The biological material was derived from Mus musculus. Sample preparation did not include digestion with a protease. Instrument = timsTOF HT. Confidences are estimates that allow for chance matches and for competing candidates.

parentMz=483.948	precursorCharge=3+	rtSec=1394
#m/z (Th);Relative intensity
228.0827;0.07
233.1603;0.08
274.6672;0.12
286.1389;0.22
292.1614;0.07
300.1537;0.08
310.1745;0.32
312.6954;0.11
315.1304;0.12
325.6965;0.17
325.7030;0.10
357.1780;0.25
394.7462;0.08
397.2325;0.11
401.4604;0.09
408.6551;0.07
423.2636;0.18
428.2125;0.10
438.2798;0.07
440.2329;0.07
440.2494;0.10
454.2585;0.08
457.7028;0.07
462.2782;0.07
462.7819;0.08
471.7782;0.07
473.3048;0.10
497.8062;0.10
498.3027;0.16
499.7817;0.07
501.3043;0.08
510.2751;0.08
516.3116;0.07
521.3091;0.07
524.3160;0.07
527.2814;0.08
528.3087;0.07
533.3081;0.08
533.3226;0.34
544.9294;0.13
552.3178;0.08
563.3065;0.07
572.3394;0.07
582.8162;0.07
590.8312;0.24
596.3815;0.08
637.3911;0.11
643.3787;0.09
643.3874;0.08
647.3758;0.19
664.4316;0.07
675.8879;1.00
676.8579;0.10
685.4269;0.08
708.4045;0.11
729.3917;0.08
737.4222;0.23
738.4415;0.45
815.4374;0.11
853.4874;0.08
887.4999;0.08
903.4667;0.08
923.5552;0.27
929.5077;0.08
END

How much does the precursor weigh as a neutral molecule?
The m/z less the proton mass (1.00728), all multiplied by 3, is 1448.822 Da.

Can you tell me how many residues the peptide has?
Residue count: 14.

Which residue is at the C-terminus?
Lysine, written K.

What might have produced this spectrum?
VGLDAAGKTTILYK
Assignment confidence: 99%
Alternative assignments: none close

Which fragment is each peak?
286.14 internal-GLD, 300.15 internal-LDA, 310.17 y2, 315.13 internal-DAAG, 357.18 internal-GLDA, 423.26 y3, 462.28 y8^2, 462.78 y8^2+i, 497.81 y9^2, 524.32 y10-18^2, 527.28 b6, 533.32 y10^2, 590.83 y11^2, 637.39 y5, 647.38 y12^2, 675.89 y13^2, 738.44 y6, 923.56 y8

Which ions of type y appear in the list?
y2, y3, y5, y6, y8, y9, y10, y11, y12 and y13.

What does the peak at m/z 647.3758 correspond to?
The m/z 647.3758 peak is y12^2, meaning the last 12 residues (LDAAGKTTILYK), charge 2+.

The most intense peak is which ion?
The signal at m/z 675.8879 corresponds to y13^2, namely the last 13 residues (GLDAAGKTTILYK), charge 2+.